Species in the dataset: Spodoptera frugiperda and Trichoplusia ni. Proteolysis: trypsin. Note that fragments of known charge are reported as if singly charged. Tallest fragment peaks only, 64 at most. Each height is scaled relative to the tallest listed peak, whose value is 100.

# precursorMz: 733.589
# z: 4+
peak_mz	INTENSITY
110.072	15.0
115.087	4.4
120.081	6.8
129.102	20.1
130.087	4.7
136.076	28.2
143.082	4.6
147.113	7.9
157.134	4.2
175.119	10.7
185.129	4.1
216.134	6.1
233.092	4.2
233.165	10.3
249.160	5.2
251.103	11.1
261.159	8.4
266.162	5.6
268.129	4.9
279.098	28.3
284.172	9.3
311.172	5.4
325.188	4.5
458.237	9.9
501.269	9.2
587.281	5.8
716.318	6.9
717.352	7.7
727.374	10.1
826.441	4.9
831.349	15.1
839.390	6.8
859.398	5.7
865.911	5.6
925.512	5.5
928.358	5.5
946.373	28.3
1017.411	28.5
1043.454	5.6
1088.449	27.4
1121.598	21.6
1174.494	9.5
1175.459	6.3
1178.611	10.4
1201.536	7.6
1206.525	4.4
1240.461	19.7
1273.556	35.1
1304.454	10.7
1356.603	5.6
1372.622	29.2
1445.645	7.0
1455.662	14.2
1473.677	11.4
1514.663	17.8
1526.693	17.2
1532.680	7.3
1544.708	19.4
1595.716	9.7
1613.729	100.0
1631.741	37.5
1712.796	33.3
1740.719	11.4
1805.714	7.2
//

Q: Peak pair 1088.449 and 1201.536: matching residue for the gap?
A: That is a gap of 113.087, so it matches leucine or isoleucine (L/I) (residue mass 113.084).

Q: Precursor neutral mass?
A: Result 2930.327 Da; calc: (m/z − 1.00728) × 4.

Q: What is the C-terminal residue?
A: K (lysine).

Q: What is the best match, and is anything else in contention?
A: VPNIHGSSNDHDVTASVLAADDEESSHK
Match probability: 0.99
Competing matches: none in contention

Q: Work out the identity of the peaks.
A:
1613.729 b16-H2O
1631.741 b16
1273.556 b12
1712.796 b17-H2O
1372.622 b13
1017.411 y9
946.373 y8
1088.449 y10
129.102 y1-H2O
1544.708 b15
1526.693 b15-H2O
831.349 y7
110.072 imm(H)
1455.662 b14-H2O
1473.677 b14
458.237 y4
284.172 y2
147.113 y1
1201.536 y11
716.318 y6
587.281 y5
865.911 b17^2
266.162 y2-H2O
928.358 y8-H2O
311.172 b3
130.087 y1-NH3
143.082 int. AA
325.188 int. PNI
115.087 int. AA-CO
157.134 int. LA-CO
185.129 int. LA

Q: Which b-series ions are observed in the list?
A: b3, b12, b13, b14, b15, b16 and b17.

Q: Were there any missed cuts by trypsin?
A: There are none.